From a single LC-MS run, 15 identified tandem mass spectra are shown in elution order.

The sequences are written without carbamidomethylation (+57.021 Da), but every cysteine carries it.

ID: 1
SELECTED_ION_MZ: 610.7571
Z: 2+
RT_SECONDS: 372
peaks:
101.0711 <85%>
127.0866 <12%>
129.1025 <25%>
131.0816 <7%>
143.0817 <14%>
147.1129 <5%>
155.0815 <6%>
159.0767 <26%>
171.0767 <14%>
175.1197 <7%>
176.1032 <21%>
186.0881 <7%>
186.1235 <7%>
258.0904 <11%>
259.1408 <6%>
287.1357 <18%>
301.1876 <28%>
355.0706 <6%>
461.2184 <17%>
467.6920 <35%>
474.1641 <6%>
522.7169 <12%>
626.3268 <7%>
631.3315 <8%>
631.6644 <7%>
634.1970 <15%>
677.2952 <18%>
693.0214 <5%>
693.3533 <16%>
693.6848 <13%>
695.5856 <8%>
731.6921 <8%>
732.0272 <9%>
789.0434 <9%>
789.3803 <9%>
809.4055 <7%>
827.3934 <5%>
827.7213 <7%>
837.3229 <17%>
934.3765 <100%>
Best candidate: TGQPCSECPGK
How sure: 99%
Assigned peaks:
imm Q	101.0711
int PG-CO	127.0866
y(1)-H2O	129.1025
a(2)	131.0816
y(1)	147.1129
int PG	155.0815
b(2)	159.0767
int GQ	186.0881
y(2)-H2O	186.1235
int PC	258.0904
a(3)	259.1408
b(3)	287.1357
y(3)	301.1876
y(4)	461.2184
y(8)^2	467.6920
int PCSE	474.1641
y(9)-H2O^2	522.7169
int PCSEC	634.1970
y(6)	677.2952
y(7)	837.3229
y(8)	934.3765

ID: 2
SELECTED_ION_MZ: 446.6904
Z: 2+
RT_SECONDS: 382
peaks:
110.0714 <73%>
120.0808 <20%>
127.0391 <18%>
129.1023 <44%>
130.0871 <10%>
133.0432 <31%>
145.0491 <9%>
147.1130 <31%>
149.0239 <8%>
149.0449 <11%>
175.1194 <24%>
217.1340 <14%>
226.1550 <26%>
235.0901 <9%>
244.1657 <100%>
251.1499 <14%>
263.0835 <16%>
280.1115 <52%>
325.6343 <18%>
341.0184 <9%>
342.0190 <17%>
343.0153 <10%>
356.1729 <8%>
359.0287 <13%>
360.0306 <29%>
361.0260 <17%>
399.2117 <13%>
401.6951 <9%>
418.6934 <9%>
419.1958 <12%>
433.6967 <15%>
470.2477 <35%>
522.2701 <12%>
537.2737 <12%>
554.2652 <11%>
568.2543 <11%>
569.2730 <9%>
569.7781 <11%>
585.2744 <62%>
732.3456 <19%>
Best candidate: CFDASHR
How sure: 99%
Assigned peaks:
imm H	110.0714
imm F	120.0808
a(1)	133.0432
y(1)	175.1194
a(2)	280.1115
y(3)	399.2117
y(4)	470.2477
y(5)-NH3	568.2543
y(5)	585.2744
y(6)	732.3456

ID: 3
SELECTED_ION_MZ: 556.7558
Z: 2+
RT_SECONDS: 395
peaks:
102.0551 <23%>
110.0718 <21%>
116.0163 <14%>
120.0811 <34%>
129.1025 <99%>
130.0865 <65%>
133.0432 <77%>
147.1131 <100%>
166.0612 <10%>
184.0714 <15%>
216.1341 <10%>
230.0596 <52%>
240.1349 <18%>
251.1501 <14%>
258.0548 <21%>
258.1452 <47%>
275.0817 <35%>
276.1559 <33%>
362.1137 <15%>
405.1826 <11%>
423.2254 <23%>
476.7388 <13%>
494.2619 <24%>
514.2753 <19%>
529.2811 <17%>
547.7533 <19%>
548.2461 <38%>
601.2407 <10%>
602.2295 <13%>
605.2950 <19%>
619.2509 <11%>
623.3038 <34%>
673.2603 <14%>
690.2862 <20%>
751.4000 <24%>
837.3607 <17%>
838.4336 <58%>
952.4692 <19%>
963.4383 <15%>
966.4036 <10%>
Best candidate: CNSKEAFEK
How sure: 99%
Assigned peaks:
imm E	102.0551
imm F	120.0811
y(1)-H2O	129.1025
y(1)-NH3	130.0865
a(1)	133.0432
y(1)	147.1131
int SK	216.1341
b(2)-NH3	258.0548
y(2)-H2O	258.1452
b(2)	275.0817
y(2)	276.1559
b(3)	362.1137
y(3)	423.2254
y(8)^2	476.7388
y(4)	494.2619
prec-H2O^2	547.7533
prec-NH3^2	548.2461
b(5)-H2O	601.2407
b(5)-NH3	602.2295
y(5)-H2O	605.2950
b(5)	619.2509
y(5)	623.3038
b(6)-NH3	673.2603
b(6)	690.2862
y(6)	751.4000
b(7)	837.3607
y(7)	838.4336
y(8)	952.4692
b(8)	966.4036

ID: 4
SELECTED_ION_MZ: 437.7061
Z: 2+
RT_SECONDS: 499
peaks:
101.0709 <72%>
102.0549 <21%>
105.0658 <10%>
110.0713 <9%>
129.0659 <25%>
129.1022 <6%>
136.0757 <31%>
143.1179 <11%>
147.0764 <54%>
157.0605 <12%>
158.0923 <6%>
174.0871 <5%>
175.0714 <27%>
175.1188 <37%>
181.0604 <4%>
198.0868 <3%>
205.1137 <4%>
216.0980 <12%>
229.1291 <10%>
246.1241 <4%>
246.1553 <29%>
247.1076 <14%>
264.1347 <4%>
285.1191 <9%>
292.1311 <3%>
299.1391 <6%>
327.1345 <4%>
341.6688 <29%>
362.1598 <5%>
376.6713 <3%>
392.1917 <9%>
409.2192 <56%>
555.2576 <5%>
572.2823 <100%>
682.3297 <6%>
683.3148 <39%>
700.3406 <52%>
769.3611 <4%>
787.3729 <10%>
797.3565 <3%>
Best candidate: SSQYYAR
How sure: 99%
Assigned peaks:
imm Q	101.0709
imm Y	136.0757
a(2)	147.0764
b(2)-H2O	157.0605
y(1)-NH3	158.0923
b(2)	175.0714
y(1)	175.1188
int SQ-H2O	198.0868
int SQ	216.0980
y(2)-NH3	229.1291
y(2)	246.1553
int QY-CO	264.1347
b(3)-H2O	285.1191
int QY	292.1311
int YY-CO	299.1391
int YY	327.1345
y(3)-NH3	392.1917
y(3)	409.2192
y(4)-NH3	555.2576
y(4)	572.2823
y(5)-NH3	683.3148
y(5)	700.3406
y(6)-H2O	769.3611
y(6)	787.3729

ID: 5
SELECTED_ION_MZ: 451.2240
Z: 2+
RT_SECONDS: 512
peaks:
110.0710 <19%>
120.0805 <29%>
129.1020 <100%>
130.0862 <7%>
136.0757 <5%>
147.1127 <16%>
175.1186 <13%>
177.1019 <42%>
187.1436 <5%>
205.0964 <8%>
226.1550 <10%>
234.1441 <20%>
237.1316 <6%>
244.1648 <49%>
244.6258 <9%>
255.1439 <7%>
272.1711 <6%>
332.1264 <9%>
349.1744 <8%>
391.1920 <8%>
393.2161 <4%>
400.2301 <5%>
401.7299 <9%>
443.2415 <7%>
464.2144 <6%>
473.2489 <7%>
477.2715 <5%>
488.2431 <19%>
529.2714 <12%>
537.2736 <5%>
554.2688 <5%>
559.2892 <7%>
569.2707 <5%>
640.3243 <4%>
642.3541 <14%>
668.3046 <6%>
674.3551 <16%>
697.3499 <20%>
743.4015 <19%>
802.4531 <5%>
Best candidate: GFGYKDSK
How sure: 99%
Assigned peaks:
imm F	120.0805
y(1)-H2O	129.1020
y(1)-NH3	130.0862
imm Y	136.0757
y(1)	147.1127
a(2)	177.1019
b(2)	205.0964
y(2)	234.1441
y(3)	349.1744
int GYKD	464.2144
y(4)	477.2715
y(5)	640.3243
b(6)	668.3046
y(6)	697.3499

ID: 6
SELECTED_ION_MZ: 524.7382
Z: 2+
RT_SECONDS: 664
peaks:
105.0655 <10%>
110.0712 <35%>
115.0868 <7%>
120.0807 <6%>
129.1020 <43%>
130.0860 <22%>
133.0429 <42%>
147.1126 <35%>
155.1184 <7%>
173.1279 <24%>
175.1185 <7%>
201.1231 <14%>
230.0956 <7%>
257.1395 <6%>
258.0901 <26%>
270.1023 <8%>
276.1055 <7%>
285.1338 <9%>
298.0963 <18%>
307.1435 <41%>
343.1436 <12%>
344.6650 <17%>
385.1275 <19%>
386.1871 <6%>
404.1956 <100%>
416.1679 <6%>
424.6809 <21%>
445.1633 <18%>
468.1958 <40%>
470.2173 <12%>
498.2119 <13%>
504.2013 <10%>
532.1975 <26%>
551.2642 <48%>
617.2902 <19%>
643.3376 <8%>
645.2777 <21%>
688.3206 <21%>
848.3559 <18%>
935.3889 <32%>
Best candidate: LSCHFPCK
How sure: 99%
Assigned peaks:
imm H	110.0712
imm F	120.0807
y(1)-H2O	129.1020
y(1)-NH3	130.0860
imm C(cam)	133.0429
y(1)	147.1126
a(2)	173.1279
b(2)	201.1231
int PC-CO	230.0956
int HF-CO	257.1395
int PC	258.0901
int CH-CO	270.1023
int HF	285.1338
int CH	298.0963
y(2)	307.1435
b(3)-H2O	343.1436
y(5)^2	344.6650
int SCH	385.1275
y(3)-H2O	386.1871
y(3)	404.1956
y(6)-NH3^2	416.1679
y(6)^2	424.6809
int CHF	445.1633
y(7)^2	468.1958
a(4)	470.2173
b(4)	498.2119
int SCHF	532.1975
y(4)	551.2642
a(5)	617.2902
b(5)	645.2777
y(5)	688.3206
y(6)	848.3559
y(7)	935.3889

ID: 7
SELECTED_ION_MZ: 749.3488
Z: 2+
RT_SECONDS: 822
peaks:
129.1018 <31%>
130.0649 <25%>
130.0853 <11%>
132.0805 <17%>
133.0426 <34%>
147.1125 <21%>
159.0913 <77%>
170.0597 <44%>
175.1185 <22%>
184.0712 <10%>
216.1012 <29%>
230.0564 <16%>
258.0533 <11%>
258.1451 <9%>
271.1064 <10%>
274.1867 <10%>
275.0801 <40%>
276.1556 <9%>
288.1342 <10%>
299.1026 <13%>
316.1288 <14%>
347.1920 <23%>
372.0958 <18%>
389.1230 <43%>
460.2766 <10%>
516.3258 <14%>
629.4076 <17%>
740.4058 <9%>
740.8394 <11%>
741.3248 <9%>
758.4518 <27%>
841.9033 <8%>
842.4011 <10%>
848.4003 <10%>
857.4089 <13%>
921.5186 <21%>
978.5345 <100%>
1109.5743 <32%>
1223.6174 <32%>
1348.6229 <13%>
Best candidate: CNNMGYEINKVR
How sure: 99%
Assigned peaks:
a(1)	133.0426
y(1)	175.1185
b(2)-NH3	258.0533
y(2)	274.1867
b(2)	275.0801
b(3)-NH3	372.0958
b(3)	389.1230
y(4)	516.3258
y(5)	629.4076
prec-NH3^2	740.8394
y(6)	758.4518
y(7)	921.5186
y(8)	978.5345
y(9)	1109.5743
y(10)	1223.6174

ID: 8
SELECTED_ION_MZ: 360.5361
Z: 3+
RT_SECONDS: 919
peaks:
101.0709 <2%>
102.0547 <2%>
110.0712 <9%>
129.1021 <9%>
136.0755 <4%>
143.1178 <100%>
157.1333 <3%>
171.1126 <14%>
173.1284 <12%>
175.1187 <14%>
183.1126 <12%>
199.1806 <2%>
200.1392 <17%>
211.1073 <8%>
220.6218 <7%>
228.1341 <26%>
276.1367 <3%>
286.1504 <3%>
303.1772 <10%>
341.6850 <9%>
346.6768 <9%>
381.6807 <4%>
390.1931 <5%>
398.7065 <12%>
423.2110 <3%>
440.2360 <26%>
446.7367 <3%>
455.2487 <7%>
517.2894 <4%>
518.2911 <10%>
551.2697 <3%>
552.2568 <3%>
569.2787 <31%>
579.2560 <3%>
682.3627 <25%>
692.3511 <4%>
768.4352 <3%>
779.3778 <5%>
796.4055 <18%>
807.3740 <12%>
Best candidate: GLLNLEHQR
How sure: 99%
Assigned peaks:
imm Q	101.0709
imm E	102.0547
imm H	110.0712
a(2)	143.1178
b(2)	171.1126
y(1)	175.1187
int LN-CO	200.1392
y(3)^2	220.6218
int LN	228.1341
y(4)-H2O^2	276.1367
y(2)-NH3	286.1504
y(2)	303.1772
y(5)^2	341.6850
y(6)-NH3^2	390.1931
y(6)^2	398.7065
y(3)-NH3	423.2110
y(3)	440.2360
y(7)-NH3^2	446.7367
y(7)^2	455.2487
y(4)-H2O	551.2697
y(4)-NH3	552.2568
y(4)	569.2787
y(5)	682.3627
y(6)-NH3	779.3778
y(6)	796.4055

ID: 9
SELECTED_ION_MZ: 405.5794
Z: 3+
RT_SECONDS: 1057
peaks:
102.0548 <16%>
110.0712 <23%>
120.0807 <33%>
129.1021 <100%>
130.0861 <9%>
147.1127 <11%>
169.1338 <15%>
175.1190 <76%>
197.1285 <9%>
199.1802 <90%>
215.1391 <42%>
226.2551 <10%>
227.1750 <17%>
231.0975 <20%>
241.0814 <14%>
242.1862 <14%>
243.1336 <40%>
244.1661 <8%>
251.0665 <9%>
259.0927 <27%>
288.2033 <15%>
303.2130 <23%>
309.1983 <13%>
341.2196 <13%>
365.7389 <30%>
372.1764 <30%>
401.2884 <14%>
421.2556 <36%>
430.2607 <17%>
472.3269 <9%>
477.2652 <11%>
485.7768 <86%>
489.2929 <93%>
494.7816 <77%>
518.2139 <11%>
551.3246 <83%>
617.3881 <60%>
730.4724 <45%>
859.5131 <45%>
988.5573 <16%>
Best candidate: LLEELKWKR
How sure: 99%
Assigned peaks:
imm E	102.0548
y(1)	175.1190
a(2)	199.1802
int LE-CO	215.1391
b(2)	227.1750
int EE-CO	231.0975
int EE-H2O	241.0814
int LK	242.1862
int LE	243.1336
int EE	259.0927
y(2)	303.2130
y(4)^2	309.1983
y(5)^2	365.7389
int LEE	372.1764
y(6)-H2O^2	421.2556
y(6)^2	430.2607
y(7)-H2O^2	485.7768
y(3)	489.2929
y(7)^2	494.7816
y(8)^2	551.3246
y(4)	617.3881
y(5)	730.4724
y(6)	859.5131
y(7)	988.5573

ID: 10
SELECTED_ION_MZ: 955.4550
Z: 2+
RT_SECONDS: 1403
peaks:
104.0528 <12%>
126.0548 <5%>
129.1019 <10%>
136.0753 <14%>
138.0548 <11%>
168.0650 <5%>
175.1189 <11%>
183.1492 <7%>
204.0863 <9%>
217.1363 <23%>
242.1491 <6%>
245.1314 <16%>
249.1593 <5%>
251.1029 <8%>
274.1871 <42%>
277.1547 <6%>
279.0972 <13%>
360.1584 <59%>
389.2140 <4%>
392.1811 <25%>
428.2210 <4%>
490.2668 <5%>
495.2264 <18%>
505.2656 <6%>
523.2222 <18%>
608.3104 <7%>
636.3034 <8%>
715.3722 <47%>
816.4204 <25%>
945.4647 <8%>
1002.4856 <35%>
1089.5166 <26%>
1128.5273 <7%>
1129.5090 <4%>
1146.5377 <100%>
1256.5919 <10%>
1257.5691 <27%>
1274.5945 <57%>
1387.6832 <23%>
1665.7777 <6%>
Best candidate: MLDYLQGSGETPQTDVR
How sure: 99%
Assigned peaks:
imm M	104.0528
imm Y	136.0753
y(1)	175.1189
a(2)	217.1363
int LQ	242.1491
b(2)	245.1314
int YL-CO	249.1593
int DY-CO	251.1029
y(2)	274.1871
int YL	277.1547
int DY	279.0972
b(3)	360.1584
y(3)	389.2140
int LDY	392.1811
y(4)	490.2668
a(4)	495.2264
int LDYL	505.2656
b(4)	523.2222
a(5)	608.3104
b(5)	636.3034
y(6)	715.3722
y(7)	816.4204
y(8)	945.4647
y(9)	1002.4856
y(10)	1089.5166
y(11)-H2O	1128.5273
y(11)-NH3	1129.5090
y(11)	1146.5377
y(12)-H2O	1256.5919
y(12)-NH3	1257.5691
y(12)	1274.5945
y(13)	1387.6832
y(15)	1665.7777

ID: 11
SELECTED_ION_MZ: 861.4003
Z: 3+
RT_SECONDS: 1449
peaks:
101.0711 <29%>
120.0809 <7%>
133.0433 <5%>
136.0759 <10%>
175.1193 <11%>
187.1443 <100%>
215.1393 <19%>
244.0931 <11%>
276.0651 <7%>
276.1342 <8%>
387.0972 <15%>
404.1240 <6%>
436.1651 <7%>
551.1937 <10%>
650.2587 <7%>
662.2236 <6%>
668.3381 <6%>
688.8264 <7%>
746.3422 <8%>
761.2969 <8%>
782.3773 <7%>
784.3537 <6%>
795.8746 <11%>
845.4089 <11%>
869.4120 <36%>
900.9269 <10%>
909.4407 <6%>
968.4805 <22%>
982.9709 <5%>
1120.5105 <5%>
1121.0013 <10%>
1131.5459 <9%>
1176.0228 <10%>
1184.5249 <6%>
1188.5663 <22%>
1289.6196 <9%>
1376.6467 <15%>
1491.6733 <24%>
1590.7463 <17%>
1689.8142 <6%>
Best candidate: TIQDCFQVVDSTGYVSNSYKDR
How sure: 99%
Assigned peaks:
imm Q	101.0711
imm F	120.0809
imm C(cam)	133.0433
imm Y	136.0759
y(1)	175.1193
a(2)	187.1443
b(2)	215.1393
int QD	244.0931
int DC	276.0651
int FQ	276.1342
int QDC	404.1240
int CFQ	436.1651
int QDCF	551.1937
y(5)	668.3381
y(12)^2	688.8264
y(13)^2	746.3422
y(6)	782.3773
y(14)^2	795.8746
y(15)^2	845.4089
y(7)	869.4120
y(16)-NH3^2	900.9269
y(16)^2	909.4407
y(8)	968.4805
y(17)^2	982.9709
y(19)^2	1120.5105
y(9)	1131.5459
y(20)-NH3^2	1176.0228
y(20)^2	1184.5249
y(10)	1188.5663
y(11)	1289.6196
y(12)	1376.6467
y(13)	1491.6733
y(14)	1590.7463
y(15)	1689.8142

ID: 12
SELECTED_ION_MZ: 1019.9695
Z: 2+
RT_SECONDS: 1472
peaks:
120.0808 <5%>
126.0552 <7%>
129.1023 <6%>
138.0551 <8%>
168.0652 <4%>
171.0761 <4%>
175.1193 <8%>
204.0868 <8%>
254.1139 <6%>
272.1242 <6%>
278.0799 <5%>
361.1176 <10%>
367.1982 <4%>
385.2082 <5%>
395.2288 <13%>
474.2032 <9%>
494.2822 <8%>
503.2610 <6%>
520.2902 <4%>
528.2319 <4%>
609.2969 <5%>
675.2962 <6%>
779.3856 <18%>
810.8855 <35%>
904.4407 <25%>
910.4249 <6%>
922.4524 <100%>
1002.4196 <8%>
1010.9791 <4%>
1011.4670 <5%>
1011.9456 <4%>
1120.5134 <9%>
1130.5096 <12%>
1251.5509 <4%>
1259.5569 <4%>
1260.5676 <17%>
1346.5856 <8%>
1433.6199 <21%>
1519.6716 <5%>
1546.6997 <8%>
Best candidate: FVGDGGVRMPEDCVPTFR
How sure: 90%
Assigned peaks:
imm F	120.0808
y(1)	175.1193
int VGD	272.1242
y(4)-NH3	503.2610
y(4)	520.2902
y(6)	779.3856
y(14)^2	810.8855
prec-H2O^2	1010.9791
prec-NH3^2	1011.4670
y(9)	1120.5134
y(10)	1251.5509
b(12)	1260.5676
b(14)	1519.6716

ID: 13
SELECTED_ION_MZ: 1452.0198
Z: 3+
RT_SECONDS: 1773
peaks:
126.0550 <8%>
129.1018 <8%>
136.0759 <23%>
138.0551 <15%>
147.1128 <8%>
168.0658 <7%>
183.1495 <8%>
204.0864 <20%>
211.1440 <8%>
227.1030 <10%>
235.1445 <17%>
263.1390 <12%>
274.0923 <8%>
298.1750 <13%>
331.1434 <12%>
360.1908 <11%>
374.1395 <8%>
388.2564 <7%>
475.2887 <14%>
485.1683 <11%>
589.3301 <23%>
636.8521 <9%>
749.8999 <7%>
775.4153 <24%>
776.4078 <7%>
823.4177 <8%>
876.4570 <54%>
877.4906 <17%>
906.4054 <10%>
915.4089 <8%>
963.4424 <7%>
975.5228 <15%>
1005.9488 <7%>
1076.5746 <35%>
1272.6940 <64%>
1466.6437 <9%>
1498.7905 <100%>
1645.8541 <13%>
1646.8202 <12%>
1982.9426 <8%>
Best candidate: VYPLSSCCGDKSSSTVTLGCLVSSYM(+15.99)PEPVTVTWNSGALK
How sure: 90%
Assigned peaks:
y(1)-H2O	129.1018
imm Y	136.0759
y(1)	147.1128
int PL-CO	183.1495
int PL	211.1440
int PE	227.1030
a(2)	235.1445
b(2)	263.1390
int PLS	298.1750
int LGC	331.1434
b(3)	360.1908
int M(+15.99)PE	374.1395
y(4)	388.2564
y(5)	475.2887
int SSYM(+15.99)	485.1683
y(6)	589.3301
y(12)^2	636.8521
y(14)^2	749.8999
y(7)	775.4153
y(15)^2	823.4177
y(8)	876.4570
b(17)-H2O^2	906.4054
b(17)^2	915.4089
b(18)-NH3^2	963.4424
y(9)	975.5228
y(10)	1076.5746
y(12)	1272.6940
y(14)	1498.7905
y(18)	1982.9426

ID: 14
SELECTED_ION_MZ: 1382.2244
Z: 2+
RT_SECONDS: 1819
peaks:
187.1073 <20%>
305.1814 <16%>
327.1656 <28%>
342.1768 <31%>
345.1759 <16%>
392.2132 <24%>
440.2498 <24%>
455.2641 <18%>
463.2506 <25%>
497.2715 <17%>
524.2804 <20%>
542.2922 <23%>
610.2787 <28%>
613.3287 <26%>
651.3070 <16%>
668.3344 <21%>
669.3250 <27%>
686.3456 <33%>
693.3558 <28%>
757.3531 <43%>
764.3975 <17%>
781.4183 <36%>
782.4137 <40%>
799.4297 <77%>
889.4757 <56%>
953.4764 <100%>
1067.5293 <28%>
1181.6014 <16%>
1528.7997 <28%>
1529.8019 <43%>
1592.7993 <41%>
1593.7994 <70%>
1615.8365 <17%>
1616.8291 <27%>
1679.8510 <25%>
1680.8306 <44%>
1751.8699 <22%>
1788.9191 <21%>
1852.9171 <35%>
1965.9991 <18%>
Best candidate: SVASLGGNIITASPISDLNPVFM(+15.99)ASGTK
How sure: 90%
Assigned peaks:
b(2)	187.1073
y(3)	305.1814
b(4)-H2O	327.1656
int LGGN	342.1768
b(4)	345.1759
y(4)	392.2132
b(5)-H2O	440.2498
y(5)	463.2506
b(6)-H2O	497.2715
b(8)-H2O	668.3344
b(8)-NH3	669.3250
b(8)	686.3456
y(7)-CH4SO	693.3558
y(7)	757.3531
b(9)-H2O	781.4183
b(9)	799.4297
y(9)-CH4SO	889.4757
y(9)	953.4764
y(15)-CH4SO	1528.7997
y(15)-CH4SO+i	1529.8019
y(15)	1592.7993
y(15)+i	1593.7994
y(16)-CH4SO	1615.8365
y(16)-CH4SO+i	1616.8291

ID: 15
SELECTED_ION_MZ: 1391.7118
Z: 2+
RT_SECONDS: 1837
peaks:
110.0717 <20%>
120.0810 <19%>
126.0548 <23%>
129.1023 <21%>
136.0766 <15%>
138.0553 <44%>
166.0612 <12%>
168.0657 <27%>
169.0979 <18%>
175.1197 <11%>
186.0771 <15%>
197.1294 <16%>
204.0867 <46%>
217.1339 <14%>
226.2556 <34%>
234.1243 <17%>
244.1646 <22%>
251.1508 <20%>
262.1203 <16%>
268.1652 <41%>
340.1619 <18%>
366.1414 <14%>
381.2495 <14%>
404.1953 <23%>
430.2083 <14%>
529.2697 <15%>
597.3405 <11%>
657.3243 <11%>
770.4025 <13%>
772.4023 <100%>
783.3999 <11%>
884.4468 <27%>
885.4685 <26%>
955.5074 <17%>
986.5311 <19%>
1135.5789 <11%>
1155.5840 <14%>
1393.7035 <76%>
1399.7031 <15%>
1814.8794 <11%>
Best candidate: NFPAVLAGSLYTM(+15.99)SSQLTLPASLCPK
How sure: 90%
Assigned peaks:
imm F	120.0810
y(1)-H2O	129.1023
imm Y	136.0766
a(2)	234.1243
y(2)	244.1646
b(2)	262.1203
int PAV	268.1652
int PAVL	381.2495
y(3)	404.1953
b(4)	430.2083
b(5)	529.2697
y(7)	772.4023
y(9)	986.5311

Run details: The protein sample was treated with trypsin for digestion. Mass spectrometer: Orbitrap Exploris 480.